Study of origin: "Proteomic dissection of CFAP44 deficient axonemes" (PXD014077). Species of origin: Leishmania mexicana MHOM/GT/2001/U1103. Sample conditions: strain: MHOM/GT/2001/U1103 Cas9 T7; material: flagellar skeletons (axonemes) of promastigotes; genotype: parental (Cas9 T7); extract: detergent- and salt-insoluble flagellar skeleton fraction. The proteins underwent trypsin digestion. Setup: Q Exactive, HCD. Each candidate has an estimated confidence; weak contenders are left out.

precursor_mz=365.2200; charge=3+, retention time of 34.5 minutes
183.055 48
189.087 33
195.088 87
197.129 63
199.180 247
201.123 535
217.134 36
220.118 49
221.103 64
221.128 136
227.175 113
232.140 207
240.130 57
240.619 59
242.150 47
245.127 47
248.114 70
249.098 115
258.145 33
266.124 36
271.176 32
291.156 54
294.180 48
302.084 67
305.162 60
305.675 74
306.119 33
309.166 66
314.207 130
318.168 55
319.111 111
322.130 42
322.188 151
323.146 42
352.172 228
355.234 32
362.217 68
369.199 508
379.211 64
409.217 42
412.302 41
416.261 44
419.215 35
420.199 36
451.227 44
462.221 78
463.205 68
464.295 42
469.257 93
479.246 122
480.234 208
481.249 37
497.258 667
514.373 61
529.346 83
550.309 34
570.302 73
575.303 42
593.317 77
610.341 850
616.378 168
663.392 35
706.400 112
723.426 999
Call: AVSILLQHGR
Certainty: 0.99
Close rivals: -
PTMs: none; Theoretical neutral mass: 1092.6404 Da; Precursor mass error: -2.0 ppm; Backbone bonds with an ion: 6 of 9; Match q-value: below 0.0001; Protein: T-complex protein 1 subunit alpha (LMXM_31_3270, E9B3B0); Protein positions: 198-207; Taxon: Leishmania mexicana; Residues whose order the peaks leave open: A1-S3, G9-R10
Matched peaks:
183.055 48 ?
189.087 33 ?
195.088 87 int(HG)
197.129 63 ?
199.180 247 int(IL-CO)
201.123 535 int(SI)
217.134 36 ?
220.118 49 ?
221.103 64 ?
221.128 136 ?
227.175 113 int(IL)
232.140 207 y2
240.130 57 ?
240.619 59 y4-NH3^2
242.150 47 int(LQ)
245.127 47 ?
248.114 70 ?
249.098 115 ?
258.145 33 b3
266.124 36 int(QH)
271.176 32 ?
291.156 54 ?
294.180 48 ?
302.084 67 ?
305.162 60 ?
305.675 74 y5^2
306.119 33 ?
309.166 66 ?
314.207 130 int(SIL)
318.168 55 ?
319.111 111 ?
322.130 42 ?
322.188 151 ?
323.146 42 int(QHG)
352.172 228 y3-NH3
355.234 32 int(LLQ)
362.217 68 y6^2
369.199 508 y3
379.211 64 int(LQH)
409.217 42 ?
412.302 41 ?
416.261 44 ?
419.215 35 ?
420.199 36 ?
451.227 44 ?
462.221 78 ?
463.205 68 ?
464.295 42 ?
469.257 93 ?
479.246 122 y4-H2O
480.234 208 y4-NH3
481.249 37 ?
497.258 667 y4
514.373 61 ?
529.346 83 ?
550.309 34 ?
570.302 73 ?
575.303 42 ?
593.317 77 y5-NH3
610.341 850 y5
616.378 168 ?
663.392 35 ?
706.400 112 y6-NH3
723.426 999 y6